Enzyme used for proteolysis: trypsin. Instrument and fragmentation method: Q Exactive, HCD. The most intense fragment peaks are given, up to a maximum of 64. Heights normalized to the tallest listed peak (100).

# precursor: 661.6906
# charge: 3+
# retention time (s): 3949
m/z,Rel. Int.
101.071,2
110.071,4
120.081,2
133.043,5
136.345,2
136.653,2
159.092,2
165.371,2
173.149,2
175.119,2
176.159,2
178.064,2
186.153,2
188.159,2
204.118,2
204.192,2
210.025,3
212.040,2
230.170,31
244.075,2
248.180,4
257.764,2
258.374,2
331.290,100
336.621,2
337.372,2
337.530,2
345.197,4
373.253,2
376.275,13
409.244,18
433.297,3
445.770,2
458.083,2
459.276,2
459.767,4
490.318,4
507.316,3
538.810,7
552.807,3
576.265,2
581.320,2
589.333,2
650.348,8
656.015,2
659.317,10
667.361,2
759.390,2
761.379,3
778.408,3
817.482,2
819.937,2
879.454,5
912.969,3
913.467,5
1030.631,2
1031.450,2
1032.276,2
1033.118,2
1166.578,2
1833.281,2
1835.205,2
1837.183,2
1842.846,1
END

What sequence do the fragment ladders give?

With a charge of 3+, the precursor at m/z 661.6906 amounts to 1982.050 Da as a neutral molecule.

y series, read from the C-terminus, starting from water plus a proton (19.018):
y1 376.275: +357.257 = K(+229.16)
y2 490.318: +114.043 = N
y3 650.348: +160.030 = C(+57.02)
y4 778.408: +128.060 = Q
y5 879.454: +101.046 = T
y7 1166.578: +287.124 = a mass that would fit M + R, or T + W
Remainder from the last y ion to MH+: 816.48 = residues left unassigned

b-ion series, N-terminus onward, starting at 1.007 (a proton):
b1 345.197: +344.190 = D with the terminal +229.16
b3 817.482: +472.285 = a mass that would fit D + K(+229.16)

Putting the steps together: [TMT6plex]-D<472.285><287.124>TQC[Carbamidomethyl]NK[TMT6plex]. This is not a full sequence.

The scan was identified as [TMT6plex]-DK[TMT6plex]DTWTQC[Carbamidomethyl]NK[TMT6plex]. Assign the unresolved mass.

472.285 Da is K[TMT6plex]D, whose residues add up to 472.285.
287.124 Da is TW, whose residues add up to 287.127.
Peptide mass: 1982.050 Da (calculated).

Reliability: secure, 99%
Peaks accounted for:
immonium Q: 101.071
immonium C(cam): 133.043
immonium W: 159.092
cleaved tag: 230.170
b1: 345.197
y1: 376.275
b3^2: 409.244
b4^2: 459.767
y2: 490.318
b5^2: 552.807
y3: 650.348
prec-NH3^3: 656.015
b7^2: 667.361
y4-NH3: 761.379
y4: 778.408
b3: 817.482
y9^2: 819.937
y5: 879.454
y7: 1166.578